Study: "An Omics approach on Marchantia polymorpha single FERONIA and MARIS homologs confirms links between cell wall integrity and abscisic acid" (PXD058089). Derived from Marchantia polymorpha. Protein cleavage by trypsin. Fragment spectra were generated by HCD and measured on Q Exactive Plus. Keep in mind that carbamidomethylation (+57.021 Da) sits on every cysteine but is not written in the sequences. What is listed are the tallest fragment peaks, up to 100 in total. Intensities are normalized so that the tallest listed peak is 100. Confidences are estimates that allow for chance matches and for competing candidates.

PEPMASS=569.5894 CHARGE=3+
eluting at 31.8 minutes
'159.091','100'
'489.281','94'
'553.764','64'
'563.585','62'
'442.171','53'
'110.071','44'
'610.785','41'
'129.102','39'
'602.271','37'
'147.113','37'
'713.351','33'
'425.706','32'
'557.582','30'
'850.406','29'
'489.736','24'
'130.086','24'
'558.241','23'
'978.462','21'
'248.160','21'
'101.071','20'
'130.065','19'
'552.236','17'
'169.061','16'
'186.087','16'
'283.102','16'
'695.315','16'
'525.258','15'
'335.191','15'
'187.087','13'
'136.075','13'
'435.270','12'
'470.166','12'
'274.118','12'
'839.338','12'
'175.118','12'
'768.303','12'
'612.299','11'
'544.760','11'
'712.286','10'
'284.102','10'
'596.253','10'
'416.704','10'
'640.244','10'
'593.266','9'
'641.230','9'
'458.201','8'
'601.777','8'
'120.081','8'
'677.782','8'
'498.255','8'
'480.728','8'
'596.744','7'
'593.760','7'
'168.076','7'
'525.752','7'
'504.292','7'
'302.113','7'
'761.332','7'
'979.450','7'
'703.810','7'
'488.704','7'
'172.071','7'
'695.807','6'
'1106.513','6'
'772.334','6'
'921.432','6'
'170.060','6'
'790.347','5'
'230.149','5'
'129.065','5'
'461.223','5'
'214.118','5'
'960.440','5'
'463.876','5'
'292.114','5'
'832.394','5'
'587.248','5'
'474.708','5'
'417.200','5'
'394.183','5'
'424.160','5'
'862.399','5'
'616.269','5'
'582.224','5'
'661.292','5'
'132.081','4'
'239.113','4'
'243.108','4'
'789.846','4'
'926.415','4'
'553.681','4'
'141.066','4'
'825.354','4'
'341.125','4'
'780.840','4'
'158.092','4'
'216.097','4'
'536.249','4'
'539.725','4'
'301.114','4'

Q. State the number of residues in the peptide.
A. A total of 16 residues.

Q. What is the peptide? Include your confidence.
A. QGDWNGAGAHTNYSTK
Confidence: 99%

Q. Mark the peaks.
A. 101.071 is a1, 110.071 is imm(H), 129.065 is int GA, 129.102 is y1-H2O, 130.086 is y1-NH3, 136.075 is imm(Y), 147.113 is y1, 158.092 is a2, 159.091 is imm(W), 168.076 is b2-H2O, 169.061 is b2-NH3, 172.071 is int NG, 186.087 is b2, 216.097 is int TN, 230.149 is y2-H2O, 239.113 is int HT, 243.108 is int NGA, 248.160 is y2, 274.118 is int DW-CO, 283.102 is b3-H2O, 301.114 is b3, 302.113 is int DW, 335.191 is y3, 416.704 is y7-H2O++, 425.706 is y7++, 461.223 is y8++, 470.166 is b4-NH3, 480.728 is y9-H2O++, 488.704 is b10-H2O++, 489.736 is y9++, 498.255 is y4, 525.258 is y10++, 539.725 is b11-NH3++, 544.760 is y11-H2O++, 553.764 is y11++, 563.585 is prec-H2O+++, 596.253 is b12-H2O++, 596.744 is b12-NH3++, 601.777 is y12-H2O++, 602.271 is y12-NH3++, 610.785 is y12++, 612.299 is y5, 640.244 is b6-H2O, 641.230 is b6-NH3, 677.782 is b13-H2O++, 695.315 is y13-NH3++, 713.351 is y6, 761.332 is y14++, 768.303 is b8-H2O, 789.846 is y15++, 790.347 is y15++ isotope, 832.394 is y7-H2O, 839.338 is b9-H2O, 850.406 is y7, 921.432 is y8, 960.440 is y9-H2O, 978.462 is y9, 1106.513 is y11